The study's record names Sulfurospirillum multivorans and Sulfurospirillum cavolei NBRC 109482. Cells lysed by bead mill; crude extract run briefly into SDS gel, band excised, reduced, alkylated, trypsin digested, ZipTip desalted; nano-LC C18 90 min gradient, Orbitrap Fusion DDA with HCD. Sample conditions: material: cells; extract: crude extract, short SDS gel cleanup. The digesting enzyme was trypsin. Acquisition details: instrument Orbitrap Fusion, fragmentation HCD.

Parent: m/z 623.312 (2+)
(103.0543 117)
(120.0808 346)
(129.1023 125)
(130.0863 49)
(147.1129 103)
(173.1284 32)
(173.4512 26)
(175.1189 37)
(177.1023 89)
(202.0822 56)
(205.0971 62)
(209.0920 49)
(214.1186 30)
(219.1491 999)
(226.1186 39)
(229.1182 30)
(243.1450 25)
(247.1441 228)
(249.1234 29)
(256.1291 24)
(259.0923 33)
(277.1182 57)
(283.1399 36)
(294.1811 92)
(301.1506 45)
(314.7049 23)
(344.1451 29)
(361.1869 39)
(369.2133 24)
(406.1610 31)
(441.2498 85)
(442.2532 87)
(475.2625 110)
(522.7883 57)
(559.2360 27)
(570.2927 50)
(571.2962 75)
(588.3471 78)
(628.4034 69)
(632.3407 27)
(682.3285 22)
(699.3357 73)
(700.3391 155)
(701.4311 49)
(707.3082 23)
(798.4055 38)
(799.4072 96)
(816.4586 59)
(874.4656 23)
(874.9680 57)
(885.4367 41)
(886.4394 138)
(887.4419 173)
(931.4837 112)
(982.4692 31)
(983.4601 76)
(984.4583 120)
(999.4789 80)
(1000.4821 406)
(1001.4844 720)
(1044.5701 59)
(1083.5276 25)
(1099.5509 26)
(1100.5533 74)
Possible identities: {"FVNSVEEFFK": "confident"}
PTMs: none; Formula: C60H84N12O17; Intensity explained: 39%; Bonds covered: 8 of 9; Measured neutral mass: 1244.609 Da
Identified fragments:
y1: 147.1129
y2: 294.1811
y3: 441.2498
y4: 570.2927
y5: 699.3357
y6: 798.4055
y7: 885.4367
y8: 999.4789
b2: 247.1441
b3: 361.1869
y1-H2O: 129.1023
y1-NH3: 130.0863
a2: 219.1491
internal-VNS-H2O: 283.1399
internal-VNS: 301.1506
internal-EEF: 406.1610
Imm-F: 120.0808